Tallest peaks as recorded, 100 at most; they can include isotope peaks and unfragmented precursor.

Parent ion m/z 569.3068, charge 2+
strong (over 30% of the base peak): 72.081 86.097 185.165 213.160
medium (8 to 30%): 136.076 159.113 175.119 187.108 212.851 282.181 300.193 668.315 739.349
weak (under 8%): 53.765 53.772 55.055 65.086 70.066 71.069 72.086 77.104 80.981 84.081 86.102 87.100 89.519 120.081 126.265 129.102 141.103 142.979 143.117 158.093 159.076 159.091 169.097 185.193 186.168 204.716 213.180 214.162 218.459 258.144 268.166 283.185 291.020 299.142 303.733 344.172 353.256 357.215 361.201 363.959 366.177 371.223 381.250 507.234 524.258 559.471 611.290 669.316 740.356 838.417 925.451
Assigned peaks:
175.119 → y(1) +R
361.201 → y(2) +W
524.258 → y(3) +Y
611.290 → y(4) +S
668.315 → y(5) +G
739.349 → y(6) +A
838.417 → y(7) +V
925.451 → y(8) +S
213.160 → b(2) +LV
300.193 → b(3) +S
158.093 → y(1)-NH3
344.172 → y(2)-NH3
507.234 → y(3)-NH3
282.181 → b(3)-H2O
381.250 → b(4)-H2O
185.165 → a(2)
159.113 → int. VS-CO
169.097 → int. VS-H2O
187.108 → int. VS
258.144 → int. SVA
357.215 → int. VSVA
72.081 → Imm-V
86.097 → Imm-L/I
136.076 → Imm-Y
159.091 → Imm-W
87.100 → Imm-L/I+i
186.168 → a(2)+i
214.162 → b(2)+i
283.185 → b(3)-H2O+i
669.316 → y(5)+i
740.356 → y(6)+i
Candidates, best first:
- LVSVAGSYWR | 99%
Mods: none
Chemical formula: C53H80N14O14
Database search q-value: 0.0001
Protein match: Threonine--tRNA ligase (thrS, A0A3F3GWV5)
Protein's organism: Fructobacillus tropaeoli

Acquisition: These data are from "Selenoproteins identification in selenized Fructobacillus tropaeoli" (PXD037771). Sampled organism(s): Fructobacillus tropaeoli. Sample details: strain: CRL 2034; material: cell-free extract; medium: MRSf; time: 24 h growth; extract: size-exclusion chromatography selenium peak fraction, trypsin digest. Digestion: trypsin. Acquisition: HCD on Q Exactive HF.